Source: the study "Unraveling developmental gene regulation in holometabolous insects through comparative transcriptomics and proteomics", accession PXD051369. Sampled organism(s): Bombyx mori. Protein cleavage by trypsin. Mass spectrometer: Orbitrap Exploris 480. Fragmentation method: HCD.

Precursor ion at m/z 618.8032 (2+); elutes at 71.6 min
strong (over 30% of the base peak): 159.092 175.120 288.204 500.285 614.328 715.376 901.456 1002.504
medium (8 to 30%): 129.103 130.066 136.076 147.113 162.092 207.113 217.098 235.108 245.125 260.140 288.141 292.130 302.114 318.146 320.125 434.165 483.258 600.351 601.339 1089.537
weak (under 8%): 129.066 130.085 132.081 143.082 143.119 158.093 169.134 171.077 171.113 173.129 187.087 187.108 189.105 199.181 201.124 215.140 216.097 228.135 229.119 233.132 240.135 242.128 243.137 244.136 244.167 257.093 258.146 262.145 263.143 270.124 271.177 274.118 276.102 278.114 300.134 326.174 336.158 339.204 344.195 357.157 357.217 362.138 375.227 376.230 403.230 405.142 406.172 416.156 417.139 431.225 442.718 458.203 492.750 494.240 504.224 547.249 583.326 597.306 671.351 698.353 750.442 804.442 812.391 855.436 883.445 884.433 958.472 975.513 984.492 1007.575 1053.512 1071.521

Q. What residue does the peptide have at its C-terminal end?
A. R, arginine.

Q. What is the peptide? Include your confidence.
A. FSTWTNPDLR 99%

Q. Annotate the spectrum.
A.
m/z 715.376: y6
m/z 288.204: y2
m/z 901.456: y7
m/z 159.092: imm. W
m/z 500.285: y4
m/z 175.120: y1
m/z 1002.504: y8
m/z 614.328: y5
m/z 207.113: a2
m/z 1089.537: y9
m/z 217.098: b2-H2O
m/z 318.146: b3-H2O
m/z 235.108: b2
m/z 483.258: y4-NH3
m/z 158.093: y1-NH3
m/z 201.124: internal-DL-CO
m/z 597.306: y5-NH3
m/z 492.750: y8-H2O²⁺
m/z 1071.521: y9-H2O
m/z 883.445: y7-H2O
m/z 216.097: internal-TN
m/z 271.177: y2-NH3
m/z 403.230: y3
m/z 504.224: b4-H2O
m/z 984.492: y8-H2O
m/z 884.433: y7-NH3
m/z 698.353: y6-NH3
m/z 442.718: y7-NH3²⁺
m/z 326.174: internal-PDL
m/z 336.158: b3
m/z 229.119: internal-DL

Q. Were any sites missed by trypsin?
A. None present.

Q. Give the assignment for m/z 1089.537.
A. Ion: y9. m/z: 1089.537. Corresponds to the last 9 residues (STWTNPDLR), charge 1+.